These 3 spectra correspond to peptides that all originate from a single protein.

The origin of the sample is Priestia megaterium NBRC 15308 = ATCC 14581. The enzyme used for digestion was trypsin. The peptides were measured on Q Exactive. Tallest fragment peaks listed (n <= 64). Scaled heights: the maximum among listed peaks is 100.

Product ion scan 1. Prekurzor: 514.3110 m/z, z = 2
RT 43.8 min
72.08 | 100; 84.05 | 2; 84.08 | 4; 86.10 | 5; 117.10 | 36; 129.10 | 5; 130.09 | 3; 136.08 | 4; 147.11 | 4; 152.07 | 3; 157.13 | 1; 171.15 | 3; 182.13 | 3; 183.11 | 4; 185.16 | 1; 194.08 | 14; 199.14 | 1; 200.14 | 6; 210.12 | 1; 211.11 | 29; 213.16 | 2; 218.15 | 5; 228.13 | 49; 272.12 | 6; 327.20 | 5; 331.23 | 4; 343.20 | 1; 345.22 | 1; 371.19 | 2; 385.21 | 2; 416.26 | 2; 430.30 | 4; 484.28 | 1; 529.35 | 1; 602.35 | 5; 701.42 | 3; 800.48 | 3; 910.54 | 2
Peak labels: y1+ 147.11 | y2+ 218.15 | y3+ 331.23 | y4+ 430.30 | y6+ 602.35 | y7+ 701.42 | y8+ 800.48 | b2+ 228.13 | b3+ 327.20 | y1-H2O+ 129.10 | y1-NH3+ 130.09 | y9-H2O+ 910.54 | b2-H2O+ 210.12 | b2-NH3+ 211.11 | a2+ 200.14 | int. VV-CO 171.15 | int. VL-CO 185.16 | int. VV 199.14 | int. VL 213.16 | int. VGD 272.12 | int. VVGD 371.19 | int. GDVL 385.21 | V immonium 72.08 | Q-NH3 immonium 84.05 | K-NH3 immonium 84.08 | L/I immonium 86.10
Top candidate: VQVVGDVLAK
How sure: high, 99%
Other possibilities: nothing close

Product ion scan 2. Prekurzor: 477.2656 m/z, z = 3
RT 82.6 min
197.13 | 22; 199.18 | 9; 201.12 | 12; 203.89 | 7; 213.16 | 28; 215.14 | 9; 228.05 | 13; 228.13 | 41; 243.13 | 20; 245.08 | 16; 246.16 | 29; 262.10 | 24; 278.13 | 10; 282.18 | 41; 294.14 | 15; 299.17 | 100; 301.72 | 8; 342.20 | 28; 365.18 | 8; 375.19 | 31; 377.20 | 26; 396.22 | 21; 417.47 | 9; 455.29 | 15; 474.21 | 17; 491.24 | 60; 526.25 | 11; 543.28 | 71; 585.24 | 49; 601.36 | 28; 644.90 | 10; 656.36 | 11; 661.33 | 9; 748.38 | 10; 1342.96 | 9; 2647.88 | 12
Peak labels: y2+ 278.13 | y3+ 377.20 | y4+ 491.24 | y7+ 748.38 | b2+ 213.16 | b3+ 342.20 | b4+ 455.29 | y4-NH3+ 474.21
Top candidate: LVELINSGLNVCR
How sure: high, 99%
Other possibilities: nothing close

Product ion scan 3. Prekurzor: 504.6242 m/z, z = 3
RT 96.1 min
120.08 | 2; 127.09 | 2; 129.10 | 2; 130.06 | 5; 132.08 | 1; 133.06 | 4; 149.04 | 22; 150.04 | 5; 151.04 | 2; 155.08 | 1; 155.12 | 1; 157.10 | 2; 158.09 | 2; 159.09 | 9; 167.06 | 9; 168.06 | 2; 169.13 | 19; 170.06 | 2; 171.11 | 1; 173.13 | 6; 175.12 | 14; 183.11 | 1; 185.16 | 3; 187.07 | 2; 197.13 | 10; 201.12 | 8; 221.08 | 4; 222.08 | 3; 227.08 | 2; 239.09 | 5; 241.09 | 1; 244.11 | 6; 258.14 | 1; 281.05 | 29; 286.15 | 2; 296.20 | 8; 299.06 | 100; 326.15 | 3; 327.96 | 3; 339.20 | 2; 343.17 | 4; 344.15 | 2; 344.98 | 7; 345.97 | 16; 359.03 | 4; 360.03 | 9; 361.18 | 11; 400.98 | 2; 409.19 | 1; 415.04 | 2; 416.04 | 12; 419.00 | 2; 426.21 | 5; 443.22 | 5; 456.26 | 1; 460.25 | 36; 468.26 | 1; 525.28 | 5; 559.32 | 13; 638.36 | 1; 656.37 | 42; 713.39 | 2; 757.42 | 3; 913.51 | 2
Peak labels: y1+ 175.12 | y3+ 361.18 | y4+ 460.25 | y5+ 559.32 | y7+ 757.42 | y9+ 913.51 | b2+ 201.12 | b6+ 656.37 | y1-NH3+ 158.09 | y2-H2O+ 286.15 | y3-H2O+ 343.17 | y3-NH3+ 344.15 | y4-NH3+ 443.22 | b2-H2O+ 183.11 | b3-H2O+ 296.20 | b6-H2O+ 638.36 | a2+ 173.13 | int. LVWG 456.26 | W immonium 159.09
Top candidate: LSLVWGVTPVVGER
How sure: high, 99%
Other possibilities: nothing close

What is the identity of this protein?
Pyruvate kinase (pyk, A0A0B6AVB4).

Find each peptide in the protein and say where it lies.
LVELINSGLNVCR (20-32), LSLVWGVTPVVGER (411-424), VQVVGDVLAK (470-479).

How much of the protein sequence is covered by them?
37 of the 586 residues, or 6%.